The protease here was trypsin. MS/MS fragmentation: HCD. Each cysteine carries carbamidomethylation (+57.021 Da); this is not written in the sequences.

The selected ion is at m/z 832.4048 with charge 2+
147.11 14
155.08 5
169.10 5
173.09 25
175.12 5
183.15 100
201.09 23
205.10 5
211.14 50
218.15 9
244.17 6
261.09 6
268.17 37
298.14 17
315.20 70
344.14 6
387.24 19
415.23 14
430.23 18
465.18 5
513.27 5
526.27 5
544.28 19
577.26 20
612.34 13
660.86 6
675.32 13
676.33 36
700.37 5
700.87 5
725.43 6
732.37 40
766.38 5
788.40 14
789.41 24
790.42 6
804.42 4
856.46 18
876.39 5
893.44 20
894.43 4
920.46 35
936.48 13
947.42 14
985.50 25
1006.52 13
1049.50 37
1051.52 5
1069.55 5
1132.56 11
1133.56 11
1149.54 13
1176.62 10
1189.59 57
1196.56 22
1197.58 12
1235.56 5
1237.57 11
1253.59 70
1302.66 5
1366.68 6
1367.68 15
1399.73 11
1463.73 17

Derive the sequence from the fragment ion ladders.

Charge 2+ and m/z 832.4048 put the neutral mass of the precursor at 1662.795 Da.

y fragments, read from the C-terminus, starting with one water and one proton (19.018):
y1 147.11: +128.09 = K
y2 218.15: +71.04 = A
y3 315.20: +97.05 = P
y4 430.23: +115.03 = D
y5 577.26: +147.03 = M(+15.99)
y6 676.33: +99.07 = V
y7 789.41: +113.08 = L/I
y8 920.46: +131.05 = M
y9 1049.50: +129.04 = E
y10 1196.56: +147.06 = F
y11 1253.59: +57.03 = G
y12 1366.68: +113.09 = L/I
y13 1463.73: +97.05 = P
Intact peptide (MH+) less the final y ion: 200.07 = a gap (could be A + E, in either order)

b ladder, starting at 1.007 for a proton, read from the N-terminus:
b2 201.09: +200.08 = a gap (could be A + E, in either order)
b3 298.14: +97.05 = P

What the steps support is <gap 200.08>PLGFEMLVM[Oxidation]DPAK; they leave the rest open. L stands for leucine or isoleucine, which have the same mass.

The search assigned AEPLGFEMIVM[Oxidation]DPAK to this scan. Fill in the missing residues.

200.08 = AE (calculated 200.080)
Whole peptide: calculated 1662.800 Da, measured 1662.795.

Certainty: 99%
Interpreted peaks:
147.11: y1
169.10: PA internal
173.09: a2
183.15: PL-CO internal
201.09: b2
205.10: GF internal
211.14: PL internal
218.15: y2
261.09: EM internal
268.17: PLG internal
298.14: b3
315.20: y3
415.23: PLGF internal
430.23: y4
465.18: GFEM internal
513.27: y5-CH4SO
577.26: y5
612.34: y6-CH4SO
675.32: PLGFEM internal
676.33: y6
700.37: y13-CH4SO 2+
700.87: y13-CH4SO 2+ isotope
732.37: y13 2+
789.41: y7
856.46: y8-CH4SO
920.46: y8
985.50: y9-CH4SO
1049.50: y9
1132.56: y10-CH4SO
1133.56: y10-CH4SO isotope
1189.59: y11-CH4SO
1196.56: y10
1253.59: y11
1366.68: y12
1399.73: y13-CH4SO
1463.73: y13